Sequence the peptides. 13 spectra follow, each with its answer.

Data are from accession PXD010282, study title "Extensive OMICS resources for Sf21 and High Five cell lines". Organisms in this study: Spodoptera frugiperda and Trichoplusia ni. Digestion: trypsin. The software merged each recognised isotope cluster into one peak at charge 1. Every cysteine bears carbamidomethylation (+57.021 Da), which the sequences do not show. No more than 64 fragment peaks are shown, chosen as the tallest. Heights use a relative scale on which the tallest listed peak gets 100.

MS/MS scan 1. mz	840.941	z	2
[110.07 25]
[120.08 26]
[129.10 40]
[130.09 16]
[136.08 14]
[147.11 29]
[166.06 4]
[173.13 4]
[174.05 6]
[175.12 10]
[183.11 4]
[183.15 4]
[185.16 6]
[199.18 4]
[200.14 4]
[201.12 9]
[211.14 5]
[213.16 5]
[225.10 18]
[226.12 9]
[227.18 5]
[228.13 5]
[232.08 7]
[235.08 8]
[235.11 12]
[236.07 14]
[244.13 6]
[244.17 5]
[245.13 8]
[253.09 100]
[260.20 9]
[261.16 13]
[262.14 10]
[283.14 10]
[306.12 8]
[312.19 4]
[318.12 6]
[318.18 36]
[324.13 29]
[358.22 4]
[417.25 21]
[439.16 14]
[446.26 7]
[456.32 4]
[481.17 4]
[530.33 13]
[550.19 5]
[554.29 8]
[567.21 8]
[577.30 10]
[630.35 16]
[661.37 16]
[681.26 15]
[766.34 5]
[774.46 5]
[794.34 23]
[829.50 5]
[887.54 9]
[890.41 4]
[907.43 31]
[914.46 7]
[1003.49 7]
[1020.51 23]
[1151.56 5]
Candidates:
- DHADQNILIMLVGNK: 99%
Chemical formula: C72H121N21O23S
Measured neutral mass: 1679.867 Da
Peak identities: 253.09 b(2), 129.10 y(1)-H2O, 318.18 y(3), 907.43 b(8), 147.11 y(1), 324.13 b(3), 110.07 imm H, 1020.51 b(9), 794.34 b(7), 417.25 y(4), 225.10 a(2), 661.37 y(6), 130.09 y(1)-NH3, 681.26 b(6), 439.16 b(4), 261.16 y(2), 530.33 y(5), 887.54 y(8), 245.13 IM internal, 235.08 b(2)-H2O, 306.12 b(3)-H2O, 567.21 b(5), 1003.49 b(9)-NH3, 185.16 LV-CO internal, 244.13 y(2)-NH3, 1151.56 b(10), 227.18 IL internal, 774.46 y(7), 213.16 LV internal, 228.13 NI internal, 766.34 a(7), 550.19 b(5)-NH3, 358.22 LIM internal, 890.41 b(8)-NH3, 200.14 NI-CO internal, 199.18 IL-CO internal

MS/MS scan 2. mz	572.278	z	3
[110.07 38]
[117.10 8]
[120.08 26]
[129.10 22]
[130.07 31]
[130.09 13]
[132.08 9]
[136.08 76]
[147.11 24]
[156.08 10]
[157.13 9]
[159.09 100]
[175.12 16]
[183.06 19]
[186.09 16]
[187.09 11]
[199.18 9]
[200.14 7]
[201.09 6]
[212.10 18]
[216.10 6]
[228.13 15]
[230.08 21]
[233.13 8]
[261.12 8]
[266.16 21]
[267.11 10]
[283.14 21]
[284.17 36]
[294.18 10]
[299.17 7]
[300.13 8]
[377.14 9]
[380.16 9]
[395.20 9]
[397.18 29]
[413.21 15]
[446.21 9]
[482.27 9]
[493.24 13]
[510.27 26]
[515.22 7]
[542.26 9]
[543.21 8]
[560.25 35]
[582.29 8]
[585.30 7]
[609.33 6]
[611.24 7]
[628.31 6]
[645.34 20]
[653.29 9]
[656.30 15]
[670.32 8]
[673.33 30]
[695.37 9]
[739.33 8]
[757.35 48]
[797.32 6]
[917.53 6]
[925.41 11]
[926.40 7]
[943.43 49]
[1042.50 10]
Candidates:
- YPNANIVWSQEEHK: 99%
Chemical formula: C77H111N21O24
Measured neutral mass: 1713.812 Da
Peak identities: 159.09 imm W, 136.08 imm Y, 943.43 y(7), 757.35 y(6), 110.07 imm H, 284.17 y(2), 560.25 b(5), 673.33 b(6), 397.18 PNAN internal, 510.27 PNANI internal, 147.11 y(1), 129.10 y(1)-H2O, 266.16 y(2)-H2O, 283.14 PNA internal, 645.34 a(6), 212.10 PN internal, 186.09 NA internal, 656.30 b(6)-NH3, 413.21 y(3), 228.13 NI internal, 130.09 y(1)-NH3, 925.41 y(7)-H2O, 267.11 EH internal, 1042.50 y(8), 653.29 y(5)-NH3, 446.21 b(4), 542.26 y(4), 395.20 y(3)-H2O, 670.32 y(5), 739.33 y(6)-H2O, 261.12 b(2), 233.13 a(2), 300.13 NAN internal, 926.40 y(7)-NH3, 200.14 NI-CO internal, 299.17 ANI internal, 216.10 SQ internal, 609.33 PNANIV internal

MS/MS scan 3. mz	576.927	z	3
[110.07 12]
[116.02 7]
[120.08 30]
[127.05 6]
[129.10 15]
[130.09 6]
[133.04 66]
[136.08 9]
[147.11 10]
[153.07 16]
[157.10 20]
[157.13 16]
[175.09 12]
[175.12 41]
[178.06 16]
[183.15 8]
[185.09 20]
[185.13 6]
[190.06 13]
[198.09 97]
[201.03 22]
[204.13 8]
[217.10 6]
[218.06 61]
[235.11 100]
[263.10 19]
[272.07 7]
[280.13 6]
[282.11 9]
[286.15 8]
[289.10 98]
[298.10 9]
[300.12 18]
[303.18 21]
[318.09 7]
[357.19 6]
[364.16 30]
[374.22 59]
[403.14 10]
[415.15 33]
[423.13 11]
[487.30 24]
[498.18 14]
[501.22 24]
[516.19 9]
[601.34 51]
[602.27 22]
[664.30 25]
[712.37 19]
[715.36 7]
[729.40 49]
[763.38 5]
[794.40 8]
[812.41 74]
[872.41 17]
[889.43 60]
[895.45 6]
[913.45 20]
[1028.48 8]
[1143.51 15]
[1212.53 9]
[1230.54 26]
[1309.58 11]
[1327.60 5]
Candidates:
- GCALPSDDTPLTHCGK: 99%
Chemical formula: C70H113N21O26S2
Measured neutral mass: 1727.759 Da
Peak identities: 289.10 b(3), 812.41 y(7), 133.04 imm C(cam), 218.06 b(2), 415.15 PSDD internal, 364.16 y(3), 1230.54 y(11), 664.30 y(12)^2+, 501.22 y(4), 602.27 y(5), 913.45 y(8), 300.12 PSD internal, 129.10 y(1)-H2O, 1143.51 y(10), 190.06 a(2), 110.07 imm H, 1309.58 y(12)-H2O, 147.11 y(1), 516.19 PSDDT internal, 1212.53 y(11)-H2O, 282.11 PSD-H2O internal, 794.40 y(7)-H2O, 1028.48 y(9), 204.13 y(2), 715.36 y(6), 318.09 SDD internal, 895.45 y(8)-H2O, 130.09 y(1)-NH3, 1327.60 y(12)

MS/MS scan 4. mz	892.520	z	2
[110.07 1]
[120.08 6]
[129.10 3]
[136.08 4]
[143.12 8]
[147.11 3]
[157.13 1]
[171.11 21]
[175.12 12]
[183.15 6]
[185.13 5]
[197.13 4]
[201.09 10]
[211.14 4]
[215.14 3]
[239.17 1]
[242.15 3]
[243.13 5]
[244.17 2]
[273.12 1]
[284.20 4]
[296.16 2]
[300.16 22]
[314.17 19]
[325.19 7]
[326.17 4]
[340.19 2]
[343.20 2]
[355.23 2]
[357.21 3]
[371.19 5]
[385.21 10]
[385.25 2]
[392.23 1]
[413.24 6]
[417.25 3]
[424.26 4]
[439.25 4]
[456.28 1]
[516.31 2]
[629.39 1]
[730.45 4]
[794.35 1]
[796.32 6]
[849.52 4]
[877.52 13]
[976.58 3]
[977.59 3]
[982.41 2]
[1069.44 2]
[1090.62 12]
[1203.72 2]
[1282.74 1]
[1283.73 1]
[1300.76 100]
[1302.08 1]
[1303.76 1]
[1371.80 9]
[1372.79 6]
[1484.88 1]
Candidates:
- VAELAPLNVFTIVLER: 99%
Chemical formula: C83H138N20O23
Measured neutral mass: 1783.025 Da
Peak identities: 1300.76 y(11), 300.16 b(3), 171.11 b(2), 314.17 AEL internal, 877.52 y(7), 175.12 y(1), 1090.62 y(9), 385.21 AELA internal, 201.09 AE internal, 1371.80 y(12), 143.12 a(2), 325.19 PLN internal, 413.24 b(4), 120.08 imm F, 183.15 PL-CO internal, 243.13 EL internal, 185.13 LA internal, 424.26 PLNV internal, 197.13 TI-H2O internal, 211.14 PL internal, 730.45 y(6), 215.14 TI internal, 417.25 y(3), 977.59 y(8) 13C, 976.58 y(8), 516.31 y(4), 1203.72 y(10), 296.16 AEL-H2O internal, 385.25 a(4), 1283.73 y(11)-NH3, 1484.88 y(13), 629.39 y(5), 157.13 LA-CO internal, 1282.74 y(11)-H2O

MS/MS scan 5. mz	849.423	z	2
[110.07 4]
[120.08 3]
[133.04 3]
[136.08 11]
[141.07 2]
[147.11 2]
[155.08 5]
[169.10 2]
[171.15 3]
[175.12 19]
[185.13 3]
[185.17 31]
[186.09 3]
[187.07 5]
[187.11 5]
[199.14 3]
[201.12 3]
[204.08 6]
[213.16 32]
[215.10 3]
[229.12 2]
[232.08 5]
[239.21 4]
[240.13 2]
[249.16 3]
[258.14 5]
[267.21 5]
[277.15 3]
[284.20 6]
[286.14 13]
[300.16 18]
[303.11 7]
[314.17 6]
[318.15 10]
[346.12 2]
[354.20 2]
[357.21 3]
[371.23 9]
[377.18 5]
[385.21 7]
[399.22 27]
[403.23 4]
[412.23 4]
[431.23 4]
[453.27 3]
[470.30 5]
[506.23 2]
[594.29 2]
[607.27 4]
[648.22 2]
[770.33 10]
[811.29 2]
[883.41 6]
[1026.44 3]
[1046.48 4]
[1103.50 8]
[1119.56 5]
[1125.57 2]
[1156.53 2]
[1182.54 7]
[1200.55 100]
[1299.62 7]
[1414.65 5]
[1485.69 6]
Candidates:
- VLADVPGYIYTESDR: 99%
Chemical formula: C76H116N18O26
Measured neutral mass: 1696.831 Da
Peak identities: 1200.55 y(10), 213.16 b(2), 185.17 a(2), 399.22 b(4), 175.12 y(1), 300.16 LAD internal, 286.14 ADV internal, 136.08 imm Y, 318.15 PGY internal, 770.33 y(6), 371.23 a(4), 1103.50 y(9), 1299.62 y(11), 1182.54 y(10)-H2O, 883.41 y(7), 1485.69 y(13), 284.20 b(3), 377.18 y(3), 187.07 AD internal, 1414.65 y(12), 187.11 DV-CO internal, 155.08 PG internal, 607.27 y(5), 431.23 PGYI internal, 1046.48 y(8), 215.10 DV internal, 185.13 LA internal, 277.15 YI internal, 249.16 YI-CO internal, 594.29 PGYIY internal

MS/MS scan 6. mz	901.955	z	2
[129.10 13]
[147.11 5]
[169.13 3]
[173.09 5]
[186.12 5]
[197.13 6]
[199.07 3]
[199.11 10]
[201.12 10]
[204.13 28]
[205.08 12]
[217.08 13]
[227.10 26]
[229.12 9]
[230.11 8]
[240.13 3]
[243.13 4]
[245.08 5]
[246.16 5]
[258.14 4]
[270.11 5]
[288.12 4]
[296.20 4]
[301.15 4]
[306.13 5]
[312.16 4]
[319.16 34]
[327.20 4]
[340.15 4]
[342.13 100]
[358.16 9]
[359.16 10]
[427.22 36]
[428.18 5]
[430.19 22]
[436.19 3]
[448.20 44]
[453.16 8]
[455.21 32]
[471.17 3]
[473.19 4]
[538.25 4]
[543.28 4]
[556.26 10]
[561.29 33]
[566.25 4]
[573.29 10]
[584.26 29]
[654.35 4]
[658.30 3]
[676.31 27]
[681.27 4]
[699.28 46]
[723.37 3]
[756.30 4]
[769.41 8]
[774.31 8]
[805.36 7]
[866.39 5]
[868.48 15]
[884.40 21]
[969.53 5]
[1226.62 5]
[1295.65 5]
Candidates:
- KESVEPVVTQESIATDA: 99%
Chemical formula: C76H127N19O31
Measured neutral mass: 1801.895 Da
Peak identities: 427.22 b(4)-NH3, 868.48 b(8), 205.08 y(2), 359.16 y(4)-H2O, 573.29 b(5), 556.26 b(5)-NH3, 769.41 b(7), 1295.65 b(12)-H2O, 969.53 b(9), 306.13 y(3), 1226.62 b(11), 258.14 b(2), 288.12 y(3)-H2O, 240.13 b(2)-H2O

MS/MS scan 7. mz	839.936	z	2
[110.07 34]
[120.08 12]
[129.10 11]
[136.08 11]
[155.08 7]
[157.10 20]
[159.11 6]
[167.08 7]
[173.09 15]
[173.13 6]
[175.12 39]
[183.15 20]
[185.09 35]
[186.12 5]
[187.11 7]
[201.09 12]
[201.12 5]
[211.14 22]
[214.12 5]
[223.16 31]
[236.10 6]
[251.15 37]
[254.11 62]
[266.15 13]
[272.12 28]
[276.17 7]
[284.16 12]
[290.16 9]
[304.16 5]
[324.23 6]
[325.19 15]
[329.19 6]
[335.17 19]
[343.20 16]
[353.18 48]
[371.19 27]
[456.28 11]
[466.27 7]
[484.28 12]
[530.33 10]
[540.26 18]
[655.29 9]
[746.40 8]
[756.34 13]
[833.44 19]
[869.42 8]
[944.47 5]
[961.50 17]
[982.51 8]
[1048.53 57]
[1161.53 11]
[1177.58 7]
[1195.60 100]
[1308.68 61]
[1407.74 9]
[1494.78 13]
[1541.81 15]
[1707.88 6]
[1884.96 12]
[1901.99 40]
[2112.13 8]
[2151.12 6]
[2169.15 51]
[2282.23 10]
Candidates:
- SPSVIFSQSSELLER: 99%
Chemical formula: C73H119N19O26
Measured neutral mass: 1677.857 Da
Peak identities: 1195.60 y(10), 254.11 b(3)-H2O, 1308.68 y(11), 1048.53 y(9), 353.18 b(4)-H2O, 175.12 y(1), 185.09 b(2), 272.12 b(3), 371.19 b(4), 157.10 a(2), 833.44 y(7), 961.50 y(8), 343.20 a(4), 266.15 PSV-H2O internal, 1494.78 y(13), 284.16 PSV internal, 484.28 b(5), 120.08 imm F, 456.28 a(5), 530.33 y(4), 1407.74 y(12), 746.40 y(6), 466.27 b(5)-H2O, 1177.58 y(10)-H2O, 167.08 b(2)-H2O, 187.11 SV internal, 159.11 SV-CO internal, 304.16 y(2), 944.47 y(8)-NH3

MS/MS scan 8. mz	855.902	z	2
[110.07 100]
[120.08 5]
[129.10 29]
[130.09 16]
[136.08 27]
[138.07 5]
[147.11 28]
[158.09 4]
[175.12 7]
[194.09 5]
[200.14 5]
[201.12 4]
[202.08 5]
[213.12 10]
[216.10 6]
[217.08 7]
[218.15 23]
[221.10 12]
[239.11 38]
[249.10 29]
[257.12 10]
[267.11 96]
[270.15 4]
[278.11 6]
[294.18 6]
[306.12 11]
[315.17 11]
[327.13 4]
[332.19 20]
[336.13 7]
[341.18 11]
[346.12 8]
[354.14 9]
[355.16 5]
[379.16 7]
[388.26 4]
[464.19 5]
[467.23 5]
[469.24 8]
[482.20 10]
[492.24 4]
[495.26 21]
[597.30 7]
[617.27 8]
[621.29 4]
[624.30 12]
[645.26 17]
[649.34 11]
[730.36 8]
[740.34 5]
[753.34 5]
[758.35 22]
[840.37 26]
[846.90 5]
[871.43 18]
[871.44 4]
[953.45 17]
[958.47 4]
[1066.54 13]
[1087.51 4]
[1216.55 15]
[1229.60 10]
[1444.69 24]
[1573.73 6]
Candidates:
- HESQYLLSEEYNAK: 99%
Chemical formula: C75H111N19O27
Measured neutral mass: 1709.789 Da
Peak identities: 110.07 imm H, 267.11 b(2), 239.11 a(2), 249.10 b(2)-H2O, 129.10 y(1)-H2O, 147.11 y(1), 136.08 imm Y, 840.37 y(7), 1444.69 y(12), 218.15 y(2), 758.35 b(6), 495.26 y(4), 332.19 y(3), 871.43 b(7), 953.45 y(8), 645.26 b(5), 130.09 y(1)-NH3, 1216.55 b(10), 1066.54 y(9), 624.30 y(5), 315.17 y(3)-NH3, 482.20 b(4), 1229.60 y(10), 354.14 b(3), 346.12 SEE internal, 730.36 a(6), 617.27 a(5), 217.08 ES internal, 336.13 b(3)-H2O, 379.16 SQY internal, 278.11 YN internal, 1573.73 y(13), 216.10 SQ internal, 753.34 y(6), 200.14 y(2)-H2O, 464.19 b(4)-H2O, 846.90 precursor-H2O^2+, 740.34 b(6)-H2O, 1087.51 b(9), 958.47 b(8), 492.24 SQYL internal, 201.12 y(2)-NH3

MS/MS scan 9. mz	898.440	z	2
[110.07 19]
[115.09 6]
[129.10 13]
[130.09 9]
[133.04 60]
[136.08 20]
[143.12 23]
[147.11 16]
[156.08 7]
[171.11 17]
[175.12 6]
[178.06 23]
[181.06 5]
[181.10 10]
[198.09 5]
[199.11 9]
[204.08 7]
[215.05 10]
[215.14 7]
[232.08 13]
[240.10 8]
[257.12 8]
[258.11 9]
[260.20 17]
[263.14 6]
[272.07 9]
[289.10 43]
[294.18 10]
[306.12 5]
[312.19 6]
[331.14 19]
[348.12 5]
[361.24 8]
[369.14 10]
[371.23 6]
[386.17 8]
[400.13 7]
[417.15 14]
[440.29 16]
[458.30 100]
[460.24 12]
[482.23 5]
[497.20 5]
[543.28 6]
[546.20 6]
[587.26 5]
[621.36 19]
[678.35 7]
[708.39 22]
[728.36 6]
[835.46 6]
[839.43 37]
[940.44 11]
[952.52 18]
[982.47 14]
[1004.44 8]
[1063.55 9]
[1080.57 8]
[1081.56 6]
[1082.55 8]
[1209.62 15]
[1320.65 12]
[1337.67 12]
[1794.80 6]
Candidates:
- GICQQEQIMSYPTLK: 99%
Chemical formula: C77H126N20O25S2
Measured neutral mass: 1794.865 Da
Peak identities: 458.30 y(4), 133.04 imm C(cam), 289.10 CQ internal, 839.43 y(7), 143.12 a(2), 708.39 y(6), 136.08 imm Y, 621.36 y(5), 331.14 b(3), 952.52 y(8), 260.20 y(2), 171.11 b(2), 147.11 y(1), 440.29 y(4)-H2O, 1209.62 y(10), 417.15 CQQ internal, 129.10 y(1)-H2O, 1337.67 y(11), 1320.65 y(11)-NH3, 181.10 PT-H2O internal, 294.18 PTL-H2O internal, 130.09 y(1)-NH3, 258.11 QE internal, 199.11 PT internal, 1063.55 y(9)-NH3, 257.12 QQ internal, 1080.57 y(9), 361.24 y(3), 240.10 QE-H2O internal, 386.17 QQE internal, 215.14 TL internal, 546.20 CQQE internal, 312.19 PTL internal, 587.26 b(5)

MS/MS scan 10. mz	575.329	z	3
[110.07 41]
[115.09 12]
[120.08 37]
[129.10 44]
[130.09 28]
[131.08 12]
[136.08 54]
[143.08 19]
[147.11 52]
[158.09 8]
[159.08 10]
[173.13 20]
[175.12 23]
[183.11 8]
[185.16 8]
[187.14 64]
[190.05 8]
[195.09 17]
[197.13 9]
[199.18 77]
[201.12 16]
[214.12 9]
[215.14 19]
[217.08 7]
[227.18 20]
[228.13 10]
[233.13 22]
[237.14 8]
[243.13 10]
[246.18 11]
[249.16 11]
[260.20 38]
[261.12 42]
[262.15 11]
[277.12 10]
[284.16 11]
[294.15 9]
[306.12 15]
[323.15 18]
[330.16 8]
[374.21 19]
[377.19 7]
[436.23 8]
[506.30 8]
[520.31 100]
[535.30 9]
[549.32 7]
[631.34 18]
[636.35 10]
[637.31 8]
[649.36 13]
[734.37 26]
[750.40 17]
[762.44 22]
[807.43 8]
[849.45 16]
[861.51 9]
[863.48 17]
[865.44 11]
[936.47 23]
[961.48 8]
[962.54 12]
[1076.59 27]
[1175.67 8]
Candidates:
- ILQGHVSQVLEPYLK: 99%
Chemical formula: C80H130N20O22
Measured neutral mass: 1722.965 Da
Peak identities: 520.31 y(4), 199.18 a(2), 136.08 imm Y, 147.11 y(1), 129.10 y(1)-H2O, 261.12 PY internal, 110.07 imm H, 260.20 y(2), 130.09 y(1)-NH3, 1076.59 y(9), 233.13 PY-CO internal, 762.44 y(6), 227.18 b(2), 374.21 PYL internal, 215.14 LE-CO internal, 323.15 QGH internal, 195.09 GH internal, 863.48 b(8), 649.36 y(5), 962.54 b(9), 243.13 LE internal, 228.13 QV internal, 861.51 y(7), 1175.67 y(10), 237.14 HV internal, 436.23 LQGH internal, 549.32 b(5)

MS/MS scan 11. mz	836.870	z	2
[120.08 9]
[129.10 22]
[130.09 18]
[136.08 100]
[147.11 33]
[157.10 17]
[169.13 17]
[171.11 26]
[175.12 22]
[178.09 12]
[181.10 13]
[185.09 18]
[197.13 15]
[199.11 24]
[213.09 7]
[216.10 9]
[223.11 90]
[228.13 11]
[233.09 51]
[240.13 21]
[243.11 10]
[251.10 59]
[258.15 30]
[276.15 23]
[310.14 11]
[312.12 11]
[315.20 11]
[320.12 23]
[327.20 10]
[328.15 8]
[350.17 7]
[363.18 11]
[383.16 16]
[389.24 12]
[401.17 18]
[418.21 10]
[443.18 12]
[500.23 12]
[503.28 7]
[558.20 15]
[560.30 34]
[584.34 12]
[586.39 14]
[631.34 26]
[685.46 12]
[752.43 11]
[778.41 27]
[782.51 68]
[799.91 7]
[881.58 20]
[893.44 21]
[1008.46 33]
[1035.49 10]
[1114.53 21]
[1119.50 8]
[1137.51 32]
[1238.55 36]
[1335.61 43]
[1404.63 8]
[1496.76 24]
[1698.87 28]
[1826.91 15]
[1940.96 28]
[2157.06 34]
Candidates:
- YSSPTEDDFAGNIEK: 99%
Chemical formula: C72H105N17O29
Measured neutral mass: 1671.725 Da
Peak identities: 136.08 imm Y, 223.11 a(2), 251.10 b(2), 233.09 b(2)-H2O, 1335.61 y(12), 1238.55 y(11), 560.30 y(5), 1008.46 y(9), 147.11 y(1), 1137.51 y(10), 258.15 y(2)-H2O, 778.41 y(7), 631.34 y(6), 171.11 PT-CO internal, 199.11 PT internal, 276.15 y(2), 320.12 b(3)-H2O, 129.10 y(1)-H2O, 893.44 y(8), 130.09 y(1)-NH3, 185.09 SP internal, 157.10 SP-CO internal, 558.20 PTEDD internal, 181.10 PT-H2O internal, 443.18 PTED internal, 389.24 y(3), 228.13 NI internal, 310.14 a(3), 243.11 AGN internal, 120.08 imm F, 1119.50 y(10)-H2O, 1404.63 y(13)-H2O, 328.15 PTE internal, 503.28 y(4)

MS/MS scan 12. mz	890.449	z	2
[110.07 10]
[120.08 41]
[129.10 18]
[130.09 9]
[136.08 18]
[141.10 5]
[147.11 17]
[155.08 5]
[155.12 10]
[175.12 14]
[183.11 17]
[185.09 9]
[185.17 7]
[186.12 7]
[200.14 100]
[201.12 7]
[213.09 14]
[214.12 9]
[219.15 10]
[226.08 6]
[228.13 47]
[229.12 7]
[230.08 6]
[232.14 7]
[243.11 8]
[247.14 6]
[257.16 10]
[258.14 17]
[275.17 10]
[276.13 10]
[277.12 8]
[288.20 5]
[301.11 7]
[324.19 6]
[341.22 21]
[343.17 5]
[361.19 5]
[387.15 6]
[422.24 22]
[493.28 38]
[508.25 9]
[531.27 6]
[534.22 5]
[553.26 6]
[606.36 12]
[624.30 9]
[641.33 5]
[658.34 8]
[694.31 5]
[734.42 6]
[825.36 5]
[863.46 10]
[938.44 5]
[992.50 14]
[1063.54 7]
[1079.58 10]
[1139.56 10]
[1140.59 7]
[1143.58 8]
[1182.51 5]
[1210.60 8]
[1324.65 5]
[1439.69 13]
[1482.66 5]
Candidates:
- NLLDNAFEEQIAFQK: 99%
Chemical formula: C80H122N20O26
Measured neutral mass: 1778.883 Da
Peak identities: 200.14 a(2), 228.13 b(2), 120.08 imm F, 493.28 y(4), 422.24 y(3), 341.22 b(3), 129.10 y(1)-H2O, 147.11 y(1), 258.14 y(2)-NH3, 992.50 y(8), 1439.69 y(12), 606.36 y(5), 276.13 FQ internal, 863.46 y(7), 1139.56 y(9), 275.17 y(2), 257.16 y(2)-H2O, 624.30 b(6)-NH3, 130.09 y(1)-NH3, 1210.60 y(10), 277.12 FE internal, 201.12 LD-CO internal, 301.11 DNA internal, 229.12 LD internal, 734.42 y(6), 553.26 b(5)-NH3, 230.08 DN internal, 387.15 EEQ internal, 324.19 b(3)-NH3, 641.33 b(6), 534.22 FEEQ internal, 1324.65 y(11)

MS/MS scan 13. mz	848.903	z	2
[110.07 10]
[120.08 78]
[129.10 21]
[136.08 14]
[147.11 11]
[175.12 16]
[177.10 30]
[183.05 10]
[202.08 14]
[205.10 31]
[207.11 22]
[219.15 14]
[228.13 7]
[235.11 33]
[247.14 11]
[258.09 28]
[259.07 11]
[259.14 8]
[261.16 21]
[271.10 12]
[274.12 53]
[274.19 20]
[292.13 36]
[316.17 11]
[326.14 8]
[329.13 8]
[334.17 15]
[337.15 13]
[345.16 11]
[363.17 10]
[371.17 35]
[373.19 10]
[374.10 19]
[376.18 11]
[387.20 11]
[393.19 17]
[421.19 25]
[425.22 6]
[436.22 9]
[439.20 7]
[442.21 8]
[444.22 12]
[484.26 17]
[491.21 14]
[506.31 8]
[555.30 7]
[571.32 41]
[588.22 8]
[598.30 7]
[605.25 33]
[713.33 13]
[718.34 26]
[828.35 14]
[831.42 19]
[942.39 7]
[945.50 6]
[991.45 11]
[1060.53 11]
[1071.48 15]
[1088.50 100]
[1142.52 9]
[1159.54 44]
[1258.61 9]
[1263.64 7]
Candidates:
- GFSFVAPCLLNDDNK: 99%
Chemical formula: C75H113N19O24S
Measured neutral mass: 1695.791 Da
Peak identities: 1088.50 y(9), 120.08 imm F, 274.12 b(3)-H2O, 1159.54 y(10), 292.13 b(3), 371.17 PCL internal, 235.11 FS internal, 605.25 y(5), 205.10 b(2), 177.10 a(2), 258.09 PC internal, 718.34 y(6), 421.19 b(4)-H2O, 207.11 FS-CO internal, 129.10 y(1)-H2O, 261.16 y(2), 831.42 y(7), 484.26 PCLL internal, 1071.48 y(9)-NH3, 334.17 SFV internal, 219.15 FV-CO internal, 491.21 y(4), 713.33 PCLLND internal, 376.18 y(3), 316.17 SFV-H2O internal, 991.45 y(8), 387.20 CLL internal, 247.14 FV internal, 147.11 y(1), 1258.61 y(11), 442.21 APCL internal, 329.13 APC internal, 588.22 y(5)-NH3, 439.20 b(4), 598.30 PCLLN internal, 228.13 LN internal